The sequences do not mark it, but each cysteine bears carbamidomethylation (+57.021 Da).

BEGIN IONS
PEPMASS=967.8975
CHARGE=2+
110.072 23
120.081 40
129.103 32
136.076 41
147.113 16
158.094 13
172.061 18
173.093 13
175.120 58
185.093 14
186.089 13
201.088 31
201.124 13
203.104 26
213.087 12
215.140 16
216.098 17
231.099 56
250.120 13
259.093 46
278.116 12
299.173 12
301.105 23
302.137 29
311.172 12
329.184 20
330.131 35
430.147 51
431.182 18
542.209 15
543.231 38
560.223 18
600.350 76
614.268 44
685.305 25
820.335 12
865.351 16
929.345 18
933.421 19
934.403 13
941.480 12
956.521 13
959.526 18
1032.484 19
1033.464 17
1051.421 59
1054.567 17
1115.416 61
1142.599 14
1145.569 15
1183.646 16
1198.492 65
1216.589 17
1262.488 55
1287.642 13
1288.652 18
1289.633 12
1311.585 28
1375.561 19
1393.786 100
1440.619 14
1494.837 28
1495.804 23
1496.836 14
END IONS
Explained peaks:
175.120	y(1) +R
929.345	y(7)
1115.416	y(9) +GE
1262.488	y(10) +F
1375.561	y(11) +L
231.099	b(2) +TE
302.137	b(3) +A
431.182	b(4) +E
560.223	b(5) +E
158.094	y(1)-NH3
1051.421	y(9)-CH4SO
1198.492	y(10)-CH4SO
1311.585	y(11)-CH4SO
1440.619	y(12)-CH4SO
213.087	b(2)-H2O
542.209	b(5)-H2O
203.104	a(2)
330.131	EAE internal
120.081	immonium F
Suggested sequence: TEAEELFGETM[Oxidation]EMMDR (weak); alternatively TEAEELFGETMEM[Oxidation]MDR (very weak); alternatively TEAEELFGETMEMM[Oxidation]DR (very weak)
These differ only in where the modification sits.
Species: Homo sapiens
Precursor neutral mass: 1933.780 Da

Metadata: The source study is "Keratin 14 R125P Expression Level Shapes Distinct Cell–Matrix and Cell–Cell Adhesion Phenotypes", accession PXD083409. Derived from Homo sapiens. Proteins were digested with trypsin. For these measurements the instrument was Q Exactive HF.